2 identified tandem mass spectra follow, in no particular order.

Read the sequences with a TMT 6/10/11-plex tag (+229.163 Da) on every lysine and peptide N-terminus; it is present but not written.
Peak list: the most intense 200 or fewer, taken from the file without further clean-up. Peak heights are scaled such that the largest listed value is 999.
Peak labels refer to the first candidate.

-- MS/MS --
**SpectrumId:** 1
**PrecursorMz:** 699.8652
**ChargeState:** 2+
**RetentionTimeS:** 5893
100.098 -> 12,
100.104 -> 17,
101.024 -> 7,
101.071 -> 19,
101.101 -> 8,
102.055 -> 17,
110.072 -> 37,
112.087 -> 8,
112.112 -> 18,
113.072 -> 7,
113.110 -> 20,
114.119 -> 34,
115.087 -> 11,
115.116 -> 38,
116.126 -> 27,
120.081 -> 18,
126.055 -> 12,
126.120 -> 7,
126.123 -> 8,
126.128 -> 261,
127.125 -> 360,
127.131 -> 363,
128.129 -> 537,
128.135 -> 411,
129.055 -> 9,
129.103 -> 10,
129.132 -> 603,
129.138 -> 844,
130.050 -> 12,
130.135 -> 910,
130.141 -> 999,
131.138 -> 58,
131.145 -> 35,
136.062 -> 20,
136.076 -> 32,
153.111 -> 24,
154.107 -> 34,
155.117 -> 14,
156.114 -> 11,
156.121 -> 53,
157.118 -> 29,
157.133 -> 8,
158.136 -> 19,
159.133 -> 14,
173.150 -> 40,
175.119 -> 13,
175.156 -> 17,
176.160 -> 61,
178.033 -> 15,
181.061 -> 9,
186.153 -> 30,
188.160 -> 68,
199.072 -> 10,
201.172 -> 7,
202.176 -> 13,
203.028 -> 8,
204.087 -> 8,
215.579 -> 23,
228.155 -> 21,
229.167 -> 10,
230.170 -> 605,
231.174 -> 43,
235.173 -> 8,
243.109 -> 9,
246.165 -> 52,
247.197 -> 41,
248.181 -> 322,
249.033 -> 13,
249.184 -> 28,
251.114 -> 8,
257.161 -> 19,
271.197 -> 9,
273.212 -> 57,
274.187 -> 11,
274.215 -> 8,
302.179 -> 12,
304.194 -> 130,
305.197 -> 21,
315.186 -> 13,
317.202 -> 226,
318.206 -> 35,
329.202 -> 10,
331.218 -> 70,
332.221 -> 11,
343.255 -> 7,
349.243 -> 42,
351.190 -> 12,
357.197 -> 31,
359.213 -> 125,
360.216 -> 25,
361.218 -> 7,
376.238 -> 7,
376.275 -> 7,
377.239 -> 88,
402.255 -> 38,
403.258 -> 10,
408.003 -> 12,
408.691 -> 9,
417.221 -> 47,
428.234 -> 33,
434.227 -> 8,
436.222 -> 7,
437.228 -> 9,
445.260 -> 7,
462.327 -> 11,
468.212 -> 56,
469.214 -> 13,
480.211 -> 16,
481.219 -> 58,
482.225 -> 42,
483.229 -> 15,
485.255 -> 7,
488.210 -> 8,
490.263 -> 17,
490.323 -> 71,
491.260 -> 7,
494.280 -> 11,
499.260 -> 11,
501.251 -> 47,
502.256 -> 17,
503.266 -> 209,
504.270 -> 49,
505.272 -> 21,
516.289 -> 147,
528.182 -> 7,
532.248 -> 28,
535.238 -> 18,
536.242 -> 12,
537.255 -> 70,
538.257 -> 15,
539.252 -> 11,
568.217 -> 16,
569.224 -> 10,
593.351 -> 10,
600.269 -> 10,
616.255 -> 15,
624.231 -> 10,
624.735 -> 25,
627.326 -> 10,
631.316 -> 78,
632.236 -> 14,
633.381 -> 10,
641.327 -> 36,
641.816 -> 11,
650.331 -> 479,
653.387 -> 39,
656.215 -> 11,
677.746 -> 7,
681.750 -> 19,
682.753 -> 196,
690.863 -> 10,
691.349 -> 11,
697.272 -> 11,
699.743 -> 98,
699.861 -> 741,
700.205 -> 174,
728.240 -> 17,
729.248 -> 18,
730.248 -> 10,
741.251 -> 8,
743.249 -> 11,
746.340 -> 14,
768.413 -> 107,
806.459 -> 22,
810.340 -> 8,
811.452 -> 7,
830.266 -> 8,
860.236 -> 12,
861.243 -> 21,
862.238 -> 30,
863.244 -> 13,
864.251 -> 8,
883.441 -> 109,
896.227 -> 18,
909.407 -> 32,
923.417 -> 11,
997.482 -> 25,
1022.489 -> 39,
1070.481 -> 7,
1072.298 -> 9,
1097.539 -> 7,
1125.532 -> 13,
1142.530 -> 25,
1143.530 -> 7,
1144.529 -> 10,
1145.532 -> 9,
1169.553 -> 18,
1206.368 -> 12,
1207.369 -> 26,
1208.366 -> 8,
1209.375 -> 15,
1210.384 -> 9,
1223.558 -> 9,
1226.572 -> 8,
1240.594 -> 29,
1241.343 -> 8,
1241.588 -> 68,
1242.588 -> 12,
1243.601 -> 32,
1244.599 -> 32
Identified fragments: 274.187 y2; 516.289 y4; 631.316 y5; 746.340 y6; 909.407 y7; 1022.489 y8; 377.239 b1; 490.323 b2; 653.387 b3; 768.413 b4; 883.441 b5; 997.482 b6; 1125.532 b7; 641.327 b8++; 257.161 y2-NH3; 499.260 y4-NH3; 349.243 a1; 462.327 a2; 690.863 precursor-H2O++; 691.349 precursor-NH3++; 699.861 precursor++; 101.071 imm Q; 112.087 imm R-NH3; 120.081 imm F; 136.076 imm Y; 230.170 cleaved tag; 126.120 reporter ion; 126.123 reporter ion; 126.128 reporter ion; 127.125 reporter ion; 127.131 reporter ion; 128.129 reporter ion; 128.135 reporter ion; 129.132 reporter ion; 129.138 reporter ion; 130.135 reporter ion; 130.141 reporter ion; 131.138 reporter ion; 131.145 reporter ion; 231.174 cleaved tag 13C
Top hit: FLYDDNQRV
Confidence in the match: 0.99
Alternative assignments: none close

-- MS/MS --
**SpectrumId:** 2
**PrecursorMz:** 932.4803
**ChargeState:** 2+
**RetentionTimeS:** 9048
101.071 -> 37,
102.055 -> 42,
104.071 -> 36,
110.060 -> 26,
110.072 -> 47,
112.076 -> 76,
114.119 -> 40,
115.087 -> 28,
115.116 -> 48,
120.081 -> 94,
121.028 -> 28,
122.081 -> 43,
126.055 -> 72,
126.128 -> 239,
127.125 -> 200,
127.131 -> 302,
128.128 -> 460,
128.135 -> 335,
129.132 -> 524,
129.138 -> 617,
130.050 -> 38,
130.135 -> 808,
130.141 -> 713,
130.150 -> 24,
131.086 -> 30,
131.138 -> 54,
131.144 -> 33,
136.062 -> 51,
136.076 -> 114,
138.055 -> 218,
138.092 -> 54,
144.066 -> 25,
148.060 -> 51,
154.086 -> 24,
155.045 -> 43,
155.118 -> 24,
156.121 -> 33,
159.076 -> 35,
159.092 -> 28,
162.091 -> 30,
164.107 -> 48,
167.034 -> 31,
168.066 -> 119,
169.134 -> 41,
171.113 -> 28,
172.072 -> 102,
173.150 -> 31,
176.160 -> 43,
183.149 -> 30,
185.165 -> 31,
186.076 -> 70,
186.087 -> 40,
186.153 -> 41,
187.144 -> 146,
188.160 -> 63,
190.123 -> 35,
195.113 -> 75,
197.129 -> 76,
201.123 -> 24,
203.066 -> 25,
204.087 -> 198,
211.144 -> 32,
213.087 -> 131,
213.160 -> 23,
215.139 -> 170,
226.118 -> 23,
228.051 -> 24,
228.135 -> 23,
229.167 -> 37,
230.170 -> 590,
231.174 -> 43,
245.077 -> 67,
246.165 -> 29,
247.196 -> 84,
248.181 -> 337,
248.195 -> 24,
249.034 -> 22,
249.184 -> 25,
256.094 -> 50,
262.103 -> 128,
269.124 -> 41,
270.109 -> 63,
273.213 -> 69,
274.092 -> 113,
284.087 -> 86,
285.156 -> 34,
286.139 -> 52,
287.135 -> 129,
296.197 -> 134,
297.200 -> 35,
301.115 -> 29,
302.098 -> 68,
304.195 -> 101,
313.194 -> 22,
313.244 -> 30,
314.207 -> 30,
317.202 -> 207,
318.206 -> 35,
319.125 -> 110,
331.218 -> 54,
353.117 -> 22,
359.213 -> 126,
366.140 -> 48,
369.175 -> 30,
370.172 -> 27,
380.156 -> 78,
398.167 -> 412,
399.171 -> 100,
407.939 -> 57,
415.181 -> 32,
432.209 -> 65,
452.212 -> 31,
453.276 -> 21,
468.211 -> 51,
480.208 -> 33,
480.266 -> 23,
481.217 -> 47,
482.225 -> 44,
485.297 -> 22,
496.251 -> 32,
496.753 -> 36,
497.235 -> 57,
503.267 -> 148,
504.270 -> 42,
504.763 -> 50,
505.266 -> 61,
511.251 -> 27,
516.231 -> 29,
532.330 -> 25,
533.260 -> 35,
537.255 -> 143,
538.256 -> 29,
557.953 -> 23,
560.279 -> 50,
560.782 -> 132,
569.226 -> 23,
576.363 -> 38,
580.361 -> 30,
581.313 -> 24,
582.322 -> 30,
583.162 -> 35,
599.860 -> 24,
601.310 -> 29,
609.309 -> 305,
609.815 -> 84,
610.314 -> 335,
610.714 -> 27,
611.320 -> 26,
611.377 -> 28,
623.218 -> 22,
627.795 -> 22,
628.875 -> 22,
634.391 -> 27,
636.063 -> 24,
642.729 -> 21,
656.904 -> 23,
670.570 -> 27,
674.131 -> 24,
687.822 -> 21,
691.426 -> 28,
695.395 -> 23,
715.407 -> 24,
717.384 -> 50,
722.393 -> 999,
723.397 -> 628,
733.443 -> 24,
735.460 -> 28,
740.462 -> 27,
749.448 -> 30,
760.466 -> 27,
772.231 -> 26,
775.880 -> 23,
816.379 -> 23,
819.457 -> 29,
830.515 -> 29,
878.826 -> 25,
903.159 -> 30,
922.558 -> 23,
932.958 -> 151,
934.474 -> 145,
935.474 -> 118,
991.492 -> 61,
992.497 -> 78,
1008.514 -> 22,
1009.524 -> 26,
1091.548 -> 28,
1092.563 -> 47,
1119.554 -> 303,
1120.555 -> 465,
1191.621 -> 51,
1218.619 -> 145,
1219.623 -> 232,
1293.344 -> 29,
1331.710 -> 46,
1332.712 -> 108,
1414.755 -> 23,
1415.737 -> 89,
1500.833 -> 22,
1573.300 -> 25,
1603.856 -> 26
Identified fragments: 148.060 y1; 262.103 y2; 319.125 y3; 432.209 y4; 533.260 y5; 317.202 b1; 480.266 b2; 609.309 b3; 722.393 b4; 934.474 b6; 991.492 b7; 1119.554 b8; 1218.619 b9; 1331.710 b10; 130.050 y1-H2O; 245.077 y2-NH3; 301.115 y3-H2O; 302.098 y3-NH3; 415.181 y4-NH3; 516.231 y5-NH3; 1414.755 b11-H2O; 1415.737 b11-NH3; 581.313 a3; 270.109 int PDG; 285.156 int GQV; 296.197 int VIT-H2O; 314.207 int VIT; 398.167 int PDGQ; 497.235 int PDGQV; 101.071 imm Q; 102.055 imm E; 136.076 imm Y; 230.170 cleaved tag; 126.128 reporter ion; 127.125 reporter ion; 127.131 reporter ion; 128.128 reporter ion; 128.135 reporter ion; 129.132 reporter ion; 129.138 reporter ion; 130.135 reporter ion; 130.141 reporter ion; 131.138 reporter ion; 131.144 reporter ion; 231.174 cleaved tag 13C; 297.200 int VIT-H2O 13C; 318.206 b1 13C; 399.171 int PDGQ 13C; 723.397 b4 13C; 935.474 b6 13C
Top hit: SYELPDGQVITIGNE
Confidence in the match: 0.99
Alternative assignments: none close

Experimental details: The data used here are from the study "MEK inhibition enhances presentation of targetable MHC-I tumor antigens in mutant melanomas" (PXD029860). Sample species: Homo sapiens. The study asks how MEK inhibition changes the repertoire of MHC-I-presented peptides in NRAS or BRAF mutant melanoma cell lines. Quantitative immunopeptidomics, with ubiquitination and protein expression profiling, compared MEK inhibitor-treated cells with controls to find upregulated tumor antigens that can then be targeted with pMHC-specific T cell engagers and antibody drug conjugates. Sample conditions: strain: SK-MEL-5; material: melanoma cells. The proteins had been digested by trypsin. Fragmentation: HCD; instrument: Orbitrap Exploris 480.